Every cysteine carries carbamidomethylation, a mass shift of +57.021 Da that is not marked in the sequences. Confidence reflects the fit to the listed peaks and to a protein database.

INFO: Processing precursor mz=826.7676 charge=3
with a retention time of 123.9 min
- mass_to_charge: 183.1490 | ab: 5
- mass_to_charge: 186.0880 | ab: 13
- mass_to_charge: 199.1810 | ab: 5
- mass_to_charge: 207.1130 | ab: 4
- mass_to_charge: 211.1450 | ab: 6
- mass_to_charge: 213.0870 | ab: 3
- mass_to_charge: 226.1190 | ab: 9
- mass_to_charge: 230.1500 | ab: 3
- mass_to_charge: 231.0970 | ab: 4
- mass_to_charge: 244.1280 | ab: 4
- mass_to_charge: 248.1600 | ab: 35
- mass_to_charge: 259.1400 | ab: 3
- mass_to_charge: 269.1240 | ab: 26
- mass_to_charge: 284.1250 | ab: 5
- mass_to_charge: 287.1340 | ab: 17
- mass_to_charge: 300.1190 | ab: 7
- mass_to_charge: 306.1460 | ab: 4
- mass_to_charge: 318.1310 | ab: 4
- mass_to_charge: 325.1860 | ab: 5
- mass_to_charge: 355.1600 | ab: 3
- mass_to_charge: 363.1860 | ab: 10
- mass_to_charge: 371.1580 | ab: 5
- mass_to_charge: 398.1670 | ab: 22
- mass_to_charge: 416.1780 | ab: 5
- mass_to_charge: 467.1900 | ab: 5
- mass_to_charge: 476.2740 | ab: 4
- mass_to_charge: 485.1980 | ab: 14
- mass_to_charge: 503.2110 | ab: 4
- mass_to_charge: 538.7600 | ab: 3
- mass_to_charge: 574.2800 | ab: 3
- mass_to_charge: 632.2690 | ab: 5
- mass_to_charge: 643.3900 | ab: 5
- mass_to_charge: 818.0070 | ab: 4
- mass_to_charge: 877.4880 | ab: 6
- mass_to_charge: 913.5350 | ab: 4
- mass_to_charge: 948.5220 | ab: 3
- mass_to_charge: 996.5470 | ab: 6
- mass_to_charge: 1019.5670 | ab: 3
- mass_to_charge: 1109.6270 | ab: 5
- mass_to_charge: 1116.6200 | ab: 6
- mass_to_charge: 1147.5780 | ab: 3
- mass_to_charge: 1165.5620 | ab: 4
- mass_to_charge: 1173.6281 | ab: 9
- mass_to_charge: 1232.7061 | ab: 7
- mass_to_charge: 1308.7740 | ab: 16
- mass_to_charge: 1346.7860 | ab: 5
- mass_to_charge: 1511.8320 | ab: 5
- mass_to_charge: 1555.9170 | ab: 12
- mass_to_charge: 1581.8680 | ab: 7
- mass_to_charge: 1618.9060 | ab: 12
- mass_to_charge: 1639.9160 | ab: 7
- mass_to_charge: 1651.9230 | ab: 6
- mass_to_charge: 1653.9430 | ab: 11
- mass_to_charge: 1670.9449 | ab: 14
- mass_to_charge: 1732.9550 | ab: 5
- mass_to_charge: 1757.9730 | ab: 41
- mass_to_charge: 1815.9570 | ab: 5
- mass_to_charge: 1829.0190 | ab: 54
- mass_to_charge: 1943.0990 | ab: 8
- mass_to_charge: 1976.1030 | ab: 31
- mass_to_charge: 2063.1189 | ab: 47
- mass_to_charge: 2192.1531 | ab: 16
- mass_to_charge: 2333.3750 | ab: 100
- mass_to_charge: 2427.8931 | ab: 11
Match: (+43.01)-AATESFASDPILYRPVAVALDTK
Conf.: 0.85
Modifications: carbamylation on the N-terminus | Matched intensity: 62% | Cleavages seen: 13 of 22 | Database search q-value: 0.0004 | Order taken from the database: A1-A2, P10-L12, Y13-R14, P15-A19, T22-K23
Peaks accounted for: internal PI-CO at 183.1490 | b2 at 186.0880 | internal PI at 211.1450 | internal DP at 213.0870 | y2-H2O at 230.1500 | internal TE at 231.0970 | y2 at 248.1600 | a3 at 259.1400 | b3-H2O at 269.1240 | b3 at 287.1340 | internal SDP at 300.1190 | internal SFA at 306.1460 | internal TES at 318.1310 | y3 at 363.1860 | internal ASDP at 371.1580 | b4-H2O at 398.1670 | b4 at 416.1780 | y4 at 476.2740 | b5-H2O at 485.1980 | b5 at 503.2110 | b6-H2O at 632.2690 | internal PILYR at 643.3900 | y9 at 913.5350 | y22-H2O 2+ at 1173.6281 | y11 at 1232.7061 | y14 at 1555.9170 | y15-NH3 at 1653.9430 | y15 at 1670.9449 | y16 at 1757.9730 | y17 at 1829.0190 | y18 at 1976.1030 | y19 at 2063.1189 | y20 at 2192.1531

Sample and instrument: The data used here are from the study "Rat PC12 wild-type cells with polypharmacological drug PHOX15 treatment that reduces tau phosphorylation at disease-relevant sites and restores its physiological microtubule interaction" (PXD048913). Source species: Rattus norvegicus. NGF-differentiated PC12 cells were lysed in 8 M urea, reduced, alkylated and digested with trypsin/Lys-C; phosphopeptides were enriched with TiO2. Nano-LC on a PepMap C18 column, 180 min gradient, Q Exactive, label-free quantification. The protein sample was treated with trypsin for digestion. Mass spectrometer: Q Exactive.